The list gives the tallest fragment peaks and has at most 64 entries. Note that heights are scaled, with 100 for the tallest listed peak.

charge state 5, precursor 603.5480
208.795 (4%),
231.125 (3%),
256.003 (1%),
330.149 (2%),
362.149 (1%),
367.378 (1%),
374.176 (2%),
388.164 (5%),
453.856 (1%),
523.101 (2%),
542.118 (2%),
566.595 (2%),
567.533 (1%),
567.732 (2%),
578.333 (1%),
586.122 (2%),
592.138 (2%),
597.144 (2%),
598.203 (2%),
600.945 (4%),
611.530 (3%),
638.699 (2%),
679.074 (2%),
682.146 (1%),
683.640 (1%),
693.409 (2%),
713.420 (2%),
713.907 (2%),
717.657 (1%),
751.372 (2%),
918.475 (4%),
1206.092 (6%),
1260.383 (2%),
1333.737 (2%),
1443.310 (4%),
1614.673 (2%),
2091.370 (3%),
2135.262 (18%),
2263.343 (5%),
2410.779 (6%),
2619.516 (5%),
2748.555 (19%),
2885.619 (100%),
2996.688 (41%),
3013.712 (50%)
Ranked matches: {"KHEENLKTKKQQRKERLYPLRKY": 0.60}
Peak annotations: 751.372 is b6, 1443.310 is y22 2+, 2135.262 is y16, 2263.343 is y17, 2619.516 is y20, 2748.555 is y21, 2885.619 is y22, 3013.712 is prec

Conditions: Biological source: Homo sapiens. Sample conditions: material: leukemic blasts; clinical group: acute myeloid leukemia; extract: MHC class I peptides. Keep in mind that nobody digested this sample with a protease before measuring it. The instrument used was Q Exactive HF.